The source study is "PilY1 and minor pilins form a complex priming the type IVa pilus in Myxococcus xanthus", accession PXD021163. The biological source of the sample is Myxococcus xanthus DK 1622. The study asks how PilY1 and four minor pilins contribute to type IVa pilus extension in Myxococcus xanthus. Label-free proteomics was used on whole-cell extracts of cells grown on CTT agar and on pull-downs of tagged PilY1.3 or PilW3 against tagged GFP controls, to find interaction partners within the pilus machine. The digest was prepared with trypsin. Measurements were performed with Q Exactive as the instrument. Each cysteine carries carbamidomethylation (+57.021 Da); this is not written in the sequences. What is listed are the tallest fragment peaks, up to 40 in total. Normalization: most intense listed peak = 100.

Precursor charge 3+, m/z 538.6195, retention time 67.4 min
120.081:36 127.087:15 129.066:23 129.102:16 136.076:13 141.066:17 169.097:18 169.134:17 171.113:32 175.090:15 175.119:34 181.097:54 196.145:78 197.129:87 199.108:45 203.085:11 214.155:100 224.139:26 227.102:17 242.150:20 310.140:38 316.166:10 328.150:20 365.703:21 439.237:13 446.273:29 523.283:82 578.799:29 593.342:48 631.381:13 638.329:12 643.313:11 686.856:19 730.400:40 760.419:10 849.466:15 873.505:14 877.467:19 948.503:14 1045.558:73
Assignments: {"120.081": "Imm-F", "169.097": "internal-PA", "171.113": "internal-PT-CO", "175.119": "y1+", "181.097": "internal-PT-H2O", "199.108": "internal-PT", "214.155": "a2+", "224.139": "b2-H2O+", "227.102": "internal-EP", "242.150": "b2+", "310.140": "internal-PTE-H2O", "316.166": "internal-PAF", "328.150": "internal-PTE", "365.703": "y6++", "439.237": "y7++", "446.273": "y4+", "523.283": "y9++", "578.799": "y10-H2O++", "593.342": "y5+", "638.329": "y11++", "643.313": "internal-PTEPAF", "686.856": "y12++", "730.400": "y6+", "877.467": "y7+", "948.503": "y8+", "1045.558": "y9+"}
Proposed peptide: QLPTEPAFHFSALR, probability 99%
Modifications: none
Elemental formula: C75H112N20O20
Monoisotopic mass: 1612.8362 Da
Precursor mass error: +0.3 ppm
Bond coverage: 9 of 13
Taxon: Myxococcus xanthus
Measured neutral mass: 1612.837 Da